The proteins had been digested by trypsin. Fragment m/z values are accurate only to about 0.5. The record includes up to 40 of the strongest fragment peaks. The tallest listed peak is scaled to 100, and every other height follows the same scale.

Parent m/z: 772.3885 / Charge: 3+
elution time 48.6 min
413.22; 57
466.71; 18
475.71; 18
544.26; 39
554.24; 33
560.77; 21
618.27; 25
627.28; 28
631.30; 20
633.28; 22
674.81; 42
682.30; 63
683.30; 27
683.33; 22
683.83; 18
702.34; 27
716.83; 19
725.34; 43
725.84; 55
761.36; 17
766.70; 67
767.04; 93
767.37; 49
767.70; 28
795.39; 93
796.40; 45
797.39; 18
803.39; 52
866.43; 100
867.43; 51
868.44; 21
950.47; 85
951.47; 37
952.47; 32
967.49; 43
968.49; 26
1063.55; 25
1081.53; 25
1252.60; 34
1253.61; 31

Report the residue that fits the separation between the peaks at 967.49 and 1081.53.
Delta = 114.04; match: asparagine (N) (residue mass 114.04).

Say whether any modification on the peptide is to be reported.
Yes, it bears a diglycine remnant of ubiquitin on K3.

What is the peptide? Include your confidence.
GLK(gg)MSATFIGNNTAIQEMFK
Reliability: very high, 99%

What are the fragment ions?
{"413.22": "b(3)", "475.71": "b(8)++", "544.26": "b(4)", "554.24": "y(4)", "560.77": "b(10)++", "627.28": "y(11)++", "631.30": "b(5)", "674.81": "b(12)++", "682.30": "y(5)", "683.83": "y(12)++", "702.34": "b(6)", "716.83": "b(13)-NH3++ or b(13)-H2O++", "725.84": "b(13)++", "761.36": "b(14)++", "766.70": "prec-H2O+++", "795.39": "y(6)", "796.40": "y(6) isotope", "803.39": "b(7)", "866.43": "y(7)", "867.43": "y(7) isotope", "950.47": "b(8)", "951.47": "b(8) isotope", "967.49": "y(8)", "968.49": "y(8) isotope", "1063.55": "b(9)", "1081.53": "y(9)", "1252.60": "y(11)", "1253.61": "y(11) isotope"}

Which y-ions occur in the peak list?
y4, y5, y6, y7, y8, y9, y11 and y12.

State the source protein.
Tubulin beta chain (TUBB, P12457), residues 357 to 376; the same sequence is also encoded elsewhere (other genes: 1).

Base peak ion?
The m/z 866.43 peak is y(7), meaning the last 7 residues (AIQEMFK), charge 1+.

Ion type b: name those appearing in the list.
b3, b4, b5, b6, b7, b8, b9, b10, b12, b13 and b14.